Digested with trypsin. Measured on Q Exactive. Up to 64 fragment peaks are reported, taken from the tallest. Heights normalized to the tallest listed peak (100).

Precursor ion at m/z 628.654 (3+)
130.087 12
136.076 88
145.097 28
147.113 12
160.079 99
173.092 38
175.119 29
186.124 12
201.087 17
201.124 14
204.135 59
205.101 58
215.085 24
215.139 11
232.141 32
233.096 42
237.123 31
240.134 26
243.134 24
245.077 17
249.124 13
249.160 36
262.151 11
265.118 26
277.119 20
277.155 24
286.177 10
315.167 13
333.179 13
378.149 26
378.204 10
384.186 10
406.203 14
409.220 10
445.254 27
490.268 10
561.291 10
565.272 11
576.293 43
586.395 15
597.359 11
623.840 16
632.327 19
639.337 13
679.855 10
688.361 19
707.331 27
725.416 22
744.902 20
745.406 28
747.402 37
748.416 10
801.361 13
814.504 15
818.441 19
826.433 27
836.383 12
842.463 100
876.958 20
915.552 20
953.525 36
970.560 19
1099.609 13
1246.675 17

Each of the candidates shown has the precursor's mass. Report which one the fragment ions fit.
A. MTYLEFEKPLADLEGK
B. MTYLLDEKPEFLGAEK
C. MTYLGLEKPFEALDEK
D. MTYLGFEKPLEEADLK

MTYLEFEKPLADLEGK, candidate A. Matched b and y ions: 16 for A, 6 for B, 7 for C and 7 for D.

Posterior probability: 99%
What each peak is: {"147.113": "y1", "204.135": "y2", "333.179": "y3", "561.291": "y5", "632.327": "y6", "745.406": "y7", "842.463": "y8", "970.560": "y9", "1099.609": "y10", "1246.675": "y11", "623.840": "y11++", "688.361": "y12++", "744.902": "y13++", "826.433": "y14++", "876.958": "y15++", "233.096": "b2", "130.087": "y1-NH3", "186.124": "y2-H2O", "315.167": "y3-H2O", "953.525": "y9-NH3", "215.085": "b2-H2O", "378.149": "b3-H2O", "205.101": "a2", "215.139": "int. LE-CO", "237.123": "int. TY-CO", "243.134": "int. LE", "249.124": "int. EF-CO", "249.160": "int. YL-CO", "265.118": "int. TY", "277.119": "int. EF", "277.155": "int. YL", "378.204": "int. TYL", "639.337": "int. PLADLE", "136.076": "imm. Y"}
Likely interfering peptide: AEMTQEVFNEMMAQAR [z=3] - y1 175.119, b2 201.087, y4 445.254, y5 576.293, y6 707.331, y7 836.383